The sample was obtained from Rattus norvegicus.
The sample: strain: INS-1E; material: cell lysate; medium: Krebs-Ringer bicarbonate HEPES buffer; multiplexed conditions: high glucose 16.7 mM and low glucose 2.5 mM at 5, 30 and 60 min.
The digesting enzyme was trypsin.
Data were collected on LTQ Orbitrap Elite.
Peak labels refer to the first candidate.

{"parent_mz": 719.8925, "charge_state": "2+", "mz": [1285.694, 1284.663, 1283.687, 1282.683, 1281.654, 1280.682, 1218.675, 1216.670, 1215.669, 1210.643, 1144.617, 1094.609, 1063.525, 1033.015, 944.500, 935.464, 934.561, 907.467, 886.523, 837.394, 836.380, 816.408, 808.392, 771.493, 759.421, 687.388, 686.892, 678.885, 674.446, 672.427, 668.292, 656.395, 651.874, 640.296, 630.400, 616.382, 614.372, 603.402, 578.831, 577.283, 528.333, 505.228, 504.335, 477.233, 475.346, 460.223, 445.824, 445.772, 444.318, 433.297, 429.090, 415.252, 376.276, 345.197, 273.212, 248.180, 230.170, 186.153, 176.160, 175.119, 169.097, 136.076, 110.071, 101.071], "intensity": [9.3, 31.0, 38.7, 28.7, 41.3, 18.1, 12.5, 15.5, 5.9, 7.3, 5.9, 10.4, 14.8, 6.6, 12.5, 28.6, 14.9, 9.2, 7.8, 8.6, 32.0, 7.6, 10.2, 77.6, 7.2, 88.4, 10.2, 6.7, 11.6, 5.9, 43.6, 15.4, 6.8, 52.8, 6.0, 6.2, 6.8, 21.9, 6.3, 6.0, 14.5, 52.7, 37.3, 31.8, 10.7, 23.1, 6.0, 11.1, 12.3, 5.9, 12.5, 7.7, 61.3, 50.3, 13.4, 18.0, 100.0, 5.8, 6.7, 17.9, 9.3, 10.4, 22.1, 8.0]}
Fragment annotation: {"y1 +K[+229.1629]": 376.276, "y2 +Q": 504.335, "y3 +V": 603.402, "y4 +A": 674.446, "y5 +P": 771.493, "y6 +Y": 934.561, "b1 +[+229.1629]-D": 345.197, "b2 +C[+57.0215]": 505.228, "b3 +Y": 668.292, "b5 +PA": 836.380, "a2": 477.233, "a3": 640.296, "a5": 808.392, "int PA": 169.097, "imm. Q": 101.071, "imm. Y": 136.076, "intact tag": 230.170}
Peptide: [+229.1629]-DC[+57.0215]YPAVQK[+229.1629]
Conf.: high, 99%
Mods: a TMT 6/10/11-plex tag on the N-terminus, carbamidomethylation on C2 and a TMT 6/10/11-plex tag on K8 | Elemental formula: C58[13C]8H105N13[15N]2O18S | Theoretical neutral mass: 1437.7692 Da | Precursor mass error: +0.9 ppm | Matched intensity: 48% | Protein match: Importin subunit beta-1 (Kpnb1, P52296) | Measured neutral mass: 1437.770 Da | Order not shown by the fragments: none